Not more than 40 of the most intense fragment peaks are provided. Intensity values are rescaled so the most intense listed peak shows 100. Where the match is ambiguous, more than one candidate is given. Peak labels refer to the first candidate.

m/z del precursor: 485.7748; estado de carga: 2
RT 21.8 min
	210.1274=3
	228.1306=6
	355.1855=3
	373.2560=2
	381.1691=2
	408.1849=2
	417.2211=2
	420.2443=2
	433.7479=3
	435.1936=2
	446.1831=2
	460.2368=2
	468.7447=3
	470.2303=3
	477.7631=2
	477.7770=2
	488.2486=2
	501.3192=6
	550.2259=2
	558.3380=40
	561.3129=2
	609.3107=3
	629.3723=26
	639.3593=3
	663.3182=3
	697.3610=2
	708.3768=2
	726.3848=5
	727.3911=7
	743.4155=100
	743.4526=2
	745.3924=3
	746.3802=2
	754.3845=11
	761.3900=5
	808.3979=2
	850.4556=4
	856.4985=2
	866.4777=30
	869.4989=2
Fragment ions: 373.26 y3, 501.32 y4, 558.34 y5, 629.37 y6, 743.42 y7, 856.50 y8, 228.13 b2, 470.23 b5, 697.36 b7, 726.38 y7-NH3, 420.24 y8-NH3++
Suggested sequence: NLNAGQVVR (confident)
Mods: none
Chemical formula: C40H71N15O13
Calculated monoisotopic mass: 969.5356 Da
Explained intensity: 63%
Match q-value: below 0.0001
From protein: Alanine--tRNA ligase (alaS, A5FIP9)
Protein positions: 832-840
Protein's organism: Flavobacterium johnsoniae
Neutral mass: 969.535 Da

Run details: The origin of the sample is Flavobacterium johnsoniae. Recorded for this sample: medium: CYE medium. The protease here was trypsin. The spectra were recorded on timsTOF Pro.